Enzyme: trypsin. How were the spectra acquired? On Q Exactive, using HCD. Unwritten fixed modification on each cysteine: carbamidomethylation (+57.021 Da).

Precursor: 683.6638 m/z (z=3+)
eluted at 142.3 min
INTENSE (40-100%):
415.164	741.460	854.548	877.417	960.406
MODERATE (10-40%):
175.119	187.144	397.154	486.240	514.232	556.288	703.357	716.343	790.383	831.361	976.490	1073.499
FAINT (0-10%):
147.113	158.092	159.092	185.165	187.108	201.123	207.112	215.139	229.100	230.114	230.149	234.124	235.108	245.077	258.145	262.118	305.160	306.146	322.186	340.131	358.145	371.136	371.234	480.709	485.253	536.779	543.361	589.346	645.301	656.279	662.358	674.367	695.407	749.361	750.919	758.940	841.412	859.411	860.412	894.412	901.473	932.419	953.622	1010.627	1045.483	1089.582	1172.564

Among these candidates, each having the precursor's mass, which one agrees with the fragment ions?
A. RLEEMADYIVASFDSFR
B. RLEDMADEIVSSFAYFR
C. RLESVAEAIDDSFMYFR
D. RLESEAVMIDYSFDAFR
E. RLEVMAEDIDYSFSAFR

Final answer: B, RLEDMADEIVSSFAYFR. b and y ions matched to peaks: 2 for A, 16 for B, 3 for C, 2 for D and 4 for E.

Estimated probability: 99%
Peak labels: {"175.119": "y1", "322.186": "y2", "485.253": "y3", "556.288": "y4", "703.357": "y5", "790.383": "y6", "877.417": "y7", "976.490": "y8", "1089.582": "y9", "645.301": "b5", "716.343": "b6", "831.361": "b7", "960.406": "b8", "480.709": "b8^2", "1073.499": "b9", "1172.564": "b10", "158.092": "y1-17", "305.160": "y2-17", "859.411": "y7-18", "536.779": "y9-17^2", "371.234": "a3", "932.419": "a8", "187.108": "internal-VS", "207.112": "internal-SF-28", "235.108": "internal-SF", "245.077": "internal-ED", "306.146": "internal-SFA", "860.412": "y7-18 M+1"}